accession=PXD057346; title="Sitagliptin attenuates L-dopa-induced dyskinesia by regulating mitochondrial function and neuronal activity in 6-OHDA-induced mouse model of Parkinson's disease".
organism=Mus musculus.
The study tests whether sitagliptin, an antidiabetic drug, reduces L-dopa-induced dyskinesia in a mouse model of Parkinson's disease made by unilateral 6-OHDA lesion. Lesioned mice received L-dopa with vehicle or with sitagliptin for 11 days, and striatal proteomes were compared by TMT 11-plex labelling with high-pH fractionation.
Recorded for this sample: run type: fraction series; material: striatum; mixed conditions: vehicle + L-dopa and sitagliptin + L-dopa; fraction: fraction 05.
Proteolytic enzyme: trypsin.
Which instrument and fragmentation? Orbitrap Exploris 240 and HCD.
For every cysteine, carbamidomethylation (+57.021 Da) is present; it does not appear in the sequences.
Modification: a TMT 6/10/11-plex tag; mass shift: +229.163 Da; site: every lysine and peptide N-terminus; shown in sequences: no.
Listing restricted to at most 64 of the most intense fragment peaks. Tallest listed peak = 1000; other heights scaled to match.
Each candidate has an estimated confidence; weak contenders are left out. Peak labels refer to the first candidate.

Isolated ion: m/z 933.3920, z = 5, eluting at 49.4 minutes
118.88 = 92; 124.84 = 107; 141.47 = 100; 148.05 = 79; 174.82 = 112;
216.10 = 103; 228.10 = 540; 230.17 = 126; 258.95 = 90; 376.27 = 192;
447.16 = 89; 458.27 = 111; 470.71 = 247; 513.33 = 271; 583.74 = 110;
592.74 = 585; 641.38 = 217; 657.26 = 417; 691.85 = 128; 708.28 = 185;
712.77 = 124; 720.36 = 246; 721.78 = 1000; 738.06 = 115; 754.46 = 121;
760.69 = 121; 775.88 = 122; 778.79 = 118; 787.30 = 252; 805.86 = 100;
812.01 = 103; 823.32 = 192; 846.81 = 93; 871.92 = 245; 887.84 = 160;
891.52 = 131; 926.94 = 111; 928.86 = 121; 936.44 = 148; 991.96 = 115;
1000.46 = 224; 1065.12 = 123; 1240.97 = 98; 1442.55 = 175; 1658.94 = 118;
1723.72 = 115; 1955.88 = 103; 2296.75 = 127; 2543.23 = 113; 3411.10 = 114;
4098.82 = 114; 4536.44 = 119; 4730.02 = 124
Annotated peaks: 376.27 -> y_1, 513.33 -> y_2, 641.38 -> y_3, 754.46 -> y_4, 891.52 -> y_5, 691.85 -> y_10++, 720.36 -> y_11++, 1000.46 -> y_16++, 458.27 -> b_2, 470.71 -> b_6++, 592.74 -> b_8++, 657.26 -> b_9++, 1442.55 -> b_10, 721.78 -> b_10++, 787.30 -> b_11++, 775.88 -> y_12-NH3++, 926.94 -> y_15-H2O++, 991.96 -> y_16-NH3++, 583.74 -> b_8-H2O++, 712.77 -> b_10-H2O++, 928.86 -> b_14-H2O++, 230.17 -> whole tag
Putative IDs:
1. DLHDDDEDEEMAETADGDSMNVEESSQGSTTSDHLQHK [probable, 90%]
Mods: only the fixed ones
Chemical formula: C180[13C]8H290N50[15N]2O82S2
Matched intensity: 55%
Backbone bonds with an ion: 14 of 37
Neutral mass: 4661.924 Da